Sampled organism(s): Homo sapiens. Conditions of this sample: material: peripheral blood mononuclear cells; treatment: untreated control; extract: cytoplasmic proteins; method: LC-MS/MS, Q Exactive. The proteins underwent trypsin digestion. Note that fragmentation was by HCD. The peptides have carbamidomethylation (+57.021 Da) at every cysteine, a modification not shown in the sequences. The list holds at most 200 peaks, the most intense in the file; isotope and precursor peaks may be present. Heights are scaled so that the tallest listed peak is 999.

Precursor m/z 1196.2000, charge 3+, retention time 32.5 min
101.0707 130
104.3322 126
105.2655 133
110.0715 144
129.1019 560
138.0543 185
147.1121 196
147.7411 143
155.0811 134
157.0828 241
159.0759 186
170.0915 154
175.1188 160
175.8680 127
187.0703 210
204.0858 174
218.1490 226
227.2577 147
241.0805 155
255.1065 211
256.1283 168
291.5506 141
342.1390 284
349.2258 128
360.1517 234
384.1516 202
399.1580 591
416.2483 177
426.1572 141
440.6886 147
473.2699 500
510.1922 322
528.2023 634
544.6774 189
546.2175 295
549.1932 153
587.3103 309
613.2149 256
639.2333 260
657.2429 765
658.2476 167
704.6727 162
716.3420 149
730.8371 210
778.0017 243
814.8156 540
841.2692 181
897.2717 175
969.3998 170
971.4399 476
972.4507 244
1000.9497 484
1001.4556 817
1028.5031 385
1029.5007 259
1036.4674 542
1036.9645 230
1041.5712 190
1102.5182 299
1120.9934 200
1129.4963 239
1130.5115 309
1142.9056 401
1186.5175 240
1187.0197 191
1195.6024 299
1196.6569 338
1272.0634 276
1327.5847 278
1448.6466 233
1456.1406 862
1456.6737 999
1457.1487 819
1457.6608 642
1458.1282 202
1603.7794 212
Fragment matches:
147.1121  y1 +K
218.1490  y2 +A
416.2483  y4 +PT
473.2699  y5 +G
587.3103  y6 +N
716.3420  y7 +E
1028.5031  y10 +PSQ
1000.9497  y19(2+)
1036.4674  y20(2+) +A
1129.4963  y22(2+) +GE
1186.5175  y23(2+) +N
1456.1406  y29(2+)
360.1517  b5
546.2175  b7 +GE
129.1019  y1-18
1120.9934  y22-17(2+)
342.1390  b5-18
399.1580  b6-18
528.2023  b7-18
657.2429  b8-18
256.1283  int. GPT
101.0707  imm Q
658.2476  b8-18+i
1001.4556  y19(2+)+i
1029.5007  y10+i
1036.9645  y20(2+)+i
1187.0197  y23(2+)+i
Candidates, best first: {"SGGGTGEEPGSQGLNGEAGPEDSTRETPSQENGPTAK via the M+1 peak": "85%", "SGGGTGEEPGSQGLN(deam)GEAGPEDSTRETPSQENGPTAK": "5%"}
Modifications: none; Formula: C142H225N45O64; Matched intensity: 44%; Cleavages seen: 14 of 36; Source protein: Protein phosphatase 1G (PPM1G, O15355); Location: 173-209; Organism: Homo sapiens; Observed mass: 3585.578 Da (M+1 peak)